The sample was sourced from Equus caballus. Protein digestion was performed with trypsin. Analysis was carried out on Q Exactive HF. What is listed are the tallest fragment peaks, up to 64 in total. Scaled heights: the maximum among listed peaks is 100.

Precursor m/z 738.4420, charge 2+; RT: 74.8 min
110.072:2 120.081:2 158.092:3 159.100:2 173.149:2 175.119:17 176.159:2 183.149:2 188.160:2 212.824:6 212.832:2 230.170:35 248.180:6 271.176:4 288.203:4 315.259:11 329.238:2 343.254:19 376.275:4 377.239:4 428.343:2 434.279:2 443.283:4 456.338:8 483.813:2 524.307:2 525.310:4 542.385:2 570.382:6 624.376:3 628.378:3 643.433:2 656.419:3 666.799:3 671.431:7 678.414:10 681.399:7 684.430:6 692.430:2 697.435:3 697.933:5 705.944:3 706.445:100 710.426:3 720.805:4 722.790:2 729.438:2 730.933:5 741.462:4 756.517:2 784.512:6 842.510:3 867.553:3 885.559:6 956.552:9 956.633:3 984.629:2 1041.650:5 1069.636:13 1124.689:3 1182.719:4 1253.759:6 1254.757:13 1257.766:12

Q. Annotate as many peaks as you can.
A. 706.445 [precursor-64^2] | 230.170 [whole tag] | 343.254 [b1] | 175.119 [y1] | 1069.636 [y10-64] | 315.259 [a1] | 956.552 [y9-64] | 456.338 [b2] | 671.431 [b4] | 784.512 [b5] | 570.382 [b3] | 885.559 [b6] | 1041.650 [b8] | 271.176 [y2-17] | 288.203 [y2] | 741.462 [y7-64] | 956.633 [a7] | 158.092 [y1-17] | 842.510 [y8-64] | 1124.689 [b9-64] | 628.378 [y6-64] | 867.553 [b6-18] | 542.385 [a3] | 984.629 [b7] | 729.438 [precursor-18^2] | 643.433 [a4] | 428.343 [a2] | 756.517 [a5]

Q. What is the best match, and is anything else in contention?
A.
  [TMT6plex]-LLNTLTVGM[Oxidation]IR (99%)